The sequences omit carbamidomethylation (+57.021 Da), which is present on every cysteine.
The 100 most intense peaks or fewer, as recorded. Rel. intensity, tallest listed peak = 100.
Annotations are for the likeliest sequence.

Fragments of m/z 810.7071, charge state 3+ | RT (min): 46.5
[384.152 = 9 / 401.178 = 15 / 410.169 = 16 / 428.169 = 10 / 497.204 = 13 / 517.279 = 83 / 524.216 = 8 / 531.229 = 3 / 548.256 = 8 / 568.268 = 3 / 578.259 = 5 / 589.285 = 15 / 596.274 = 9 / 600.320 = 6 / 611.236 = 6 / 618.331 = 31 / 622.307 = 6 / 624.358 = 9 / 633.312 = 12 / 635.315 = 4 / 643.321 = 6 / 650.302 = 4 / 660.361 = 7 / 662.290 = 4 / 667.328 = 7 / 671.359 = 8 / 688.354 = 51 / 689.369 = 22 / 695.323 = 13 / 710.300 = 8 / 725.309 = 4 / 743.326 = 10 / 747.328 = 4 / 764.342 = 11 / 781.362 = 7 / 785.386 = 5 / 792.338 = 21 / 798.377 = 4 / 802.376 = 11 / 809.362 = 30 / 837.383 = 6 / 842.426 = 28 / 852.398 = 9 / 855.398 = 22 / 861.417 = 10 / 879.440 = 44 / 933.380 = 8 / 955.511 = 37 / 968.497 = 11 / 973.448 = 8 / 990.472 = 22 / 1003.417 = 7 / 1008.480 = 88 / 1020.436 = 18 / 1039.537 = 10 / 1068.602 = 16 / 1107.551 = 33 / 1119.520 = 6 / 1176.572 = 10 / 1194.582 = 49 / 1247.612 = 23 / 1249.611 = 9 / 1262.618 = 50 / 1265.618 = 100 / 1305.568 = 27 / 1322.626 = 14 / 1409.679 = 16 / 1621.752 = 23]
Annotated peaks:
401.178	b3
517.279	y4
524.216	int. DFFN
548.256	b4
589.285	y10-NH3++
600.320	y5-H2O
618.331	y5
667.328	a5
671.359	y6-H2O
689.369	y6
695.323	b5
792.338	b6-NH3
802.376	y14-H2O++
861.417	y7-H2O
879.440	y7
990.472	y8-H2O
1008.480	y8
1107.551	y9
1176.572	y10-H2O
1194.582	y10
1305.568	b11-H2O
1322.626	y11
1409.679	y12
1621.752	y14
Plausible peptides:
#1 WVDFFNPDSQSVEW(+3.99)ATPWSK (90%)
Mods: oxidation to kynurenine on W14
Chemical formula: C114H152N26O34
Calculated mass: 2429.0964 Da
Precursor mass error: +1.3 ppm
Share of listed intensity explained: 48%
Cleavages seen: 13 of 19
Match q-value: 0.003
Neutral mass: 2429.099 Da
Order taken from the database: W1-D3, P7-D8, P17-K20

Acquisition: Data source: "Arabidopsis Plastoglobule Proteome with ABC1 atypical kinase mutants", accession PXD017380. Species sampled: Arabidopsis thaliana. Digestion protease: trypsin. Spectra were acquired on Q Exactive.